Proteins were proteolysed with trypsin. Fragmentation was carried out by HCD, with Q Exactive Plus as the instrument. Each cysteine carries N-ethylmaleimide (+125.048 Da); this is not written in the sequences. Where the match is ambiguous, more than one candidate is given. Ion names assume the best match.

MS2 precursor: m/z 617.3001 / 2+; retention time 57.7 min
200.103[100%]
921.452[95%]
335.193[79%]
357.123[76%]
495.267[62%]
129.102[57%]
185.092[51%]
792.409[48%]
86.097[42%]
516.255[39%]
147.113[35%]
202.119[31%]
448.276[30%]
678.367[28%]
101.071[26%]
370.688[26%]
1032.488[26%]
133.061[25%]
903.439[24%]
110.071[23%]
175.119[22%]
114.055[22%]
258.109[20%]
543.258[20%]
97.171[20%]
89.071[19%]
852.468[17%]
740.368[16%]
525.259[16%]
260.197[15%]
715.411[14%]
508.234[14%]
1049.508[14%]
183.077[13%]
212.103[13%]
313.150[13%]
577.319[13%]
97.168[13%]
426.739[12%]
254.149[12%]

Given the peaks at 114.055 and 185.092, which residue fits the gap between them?
Measured gap 71.037 versus residue mass 71.037: a match to alanine (A).

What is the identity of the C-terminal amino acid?
K, lysine.

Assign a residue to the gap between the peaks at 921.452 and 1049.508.
For a gap of 128.056, the match is glutamine (Q), with residue mass 128.059.

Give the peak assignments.
200.103  internal-AQ
921.452  y(8)
335.193  y(3)
129.102  y(1)-H2O
185.092  b(2)
792.409  y(7)
86.097  Imm-L/I
516.255  y(9)-H2O^2
147.113  y(1)
448.276  y(4)
678.367  y(6)
101.071  Imm-Q
1032.488  y(9)-NH3
903.439  y(8)-H2O
114.055  b(1)
258.109  internal-QE
525.259  y(9)^2
1049.508  y(9)
313.150  b(3)
577.319  y(5)

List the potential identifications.
[Acetyl]-AAQENTEISTK
Assignment confidence: 0.99

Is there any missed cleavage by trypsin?
No missed cleavages.

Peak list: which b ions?
b1, b2 and b3.